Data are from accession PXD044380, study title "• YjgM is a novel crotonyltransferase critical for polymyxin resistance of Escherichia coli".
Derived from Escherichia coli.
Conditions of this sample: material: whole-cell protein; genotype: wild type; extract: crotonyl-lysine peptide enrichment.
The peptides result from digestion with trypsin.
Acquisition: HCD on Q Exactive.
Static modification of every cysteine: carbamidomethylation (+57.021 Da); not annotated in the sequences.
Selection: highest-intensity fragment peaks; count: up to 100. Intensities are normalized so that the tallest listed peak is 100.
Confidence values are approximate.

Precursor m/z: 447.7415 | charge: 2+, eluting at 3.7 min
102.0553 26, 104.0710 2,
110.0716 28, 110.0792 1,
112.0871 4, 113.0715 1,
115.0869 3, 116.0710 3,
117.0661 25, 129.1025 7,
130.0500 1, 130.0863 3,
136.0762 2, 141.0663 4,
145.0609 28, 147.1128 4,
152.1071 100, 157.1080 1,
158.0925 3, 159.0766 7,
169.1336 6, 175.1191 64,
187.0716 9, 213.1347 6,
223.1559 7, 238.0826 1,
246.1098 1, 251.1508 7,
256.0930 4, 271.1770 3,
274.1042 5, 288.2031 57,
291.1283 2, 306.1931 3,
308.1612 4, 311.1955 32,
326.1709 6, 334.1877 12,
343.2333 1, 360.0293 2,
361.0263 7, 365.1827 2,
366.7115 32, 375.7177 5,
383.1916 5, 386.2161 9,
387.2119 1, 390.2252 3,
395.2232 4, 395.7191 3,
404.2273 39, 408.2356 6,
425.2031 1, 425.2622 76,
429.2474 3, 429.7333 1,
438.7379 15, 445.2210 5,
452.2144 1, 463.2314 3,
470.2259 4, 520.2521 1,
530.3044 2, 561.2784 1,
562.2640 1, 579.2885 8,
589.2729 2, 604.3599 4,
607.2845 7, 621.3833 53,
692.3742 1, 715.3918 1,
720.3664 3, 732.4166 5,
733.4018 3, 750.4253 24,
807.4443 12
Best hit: SGEK(+68.03)HLR
Posterior probability: 90%
Modifications: crotonylation on K4 | Molecular formula: C38H63N13O12 | Monoisotopic mass: 893.4719 Da | Precursor mass error: -3.9 ppm | Protein match: Large ribosomal subunit protein bL32 (rpmF, P0A7N5) | Residues: 34-40 | Species: Escherichia coli | Observed mass: 893.468 Da | Order not shown by the fragments: none
Explained peaks:
102.0553,immonium E
110.0716,immonium H
112.0871,immonium R-NH3
117.0661,a2
145.0609,b2
157.1080,y1-H2O
158.0925,y1-NH3
159.0766,internal-GE-CO
175.1191,y1
187.0716,internal-GE
223.1559,internal-HL-CO
246.1098,a3
251.1508,internal-HL
256.0930,b3-H2O
271.1770,y2-NH3
274.1042,b3
288.2031,y2
306.1931,internal-K(+68.03)H-CO
308.1612,internal-EK(+68.03)-H2O
311.1955,y4++
326.1709,internal-EK(+68.03)
334.1877,internal-K(+68.03)H
365.1827,internal-GEK(+68.03)-H2O
366.7115,y5-H2O++
375.7177,y5++
383.1916,internal-GEK(+68.03)
395.2232,y6-H2O++
404.2273,y6++
408.2356,y3-NH3
425.2622,y3
438.7379,prec-H2O++
445.2210,internal-EK(+68.03)H-H2O
452.2144,b4-H2O
463.2314,internal-EK(+68.03)H
470.2259,b4
520.2521,internal-GEK(+68.03)H
579.2885,a5
589.2729,b5-H2O
604.3599,y4-NH3
607.2845,b5
621.3833,y4
692.3742,a6
720.3664,b6
732.4166,y5-H2O
733.4018,y5-NH3
750.4253,y5
807.4443,y6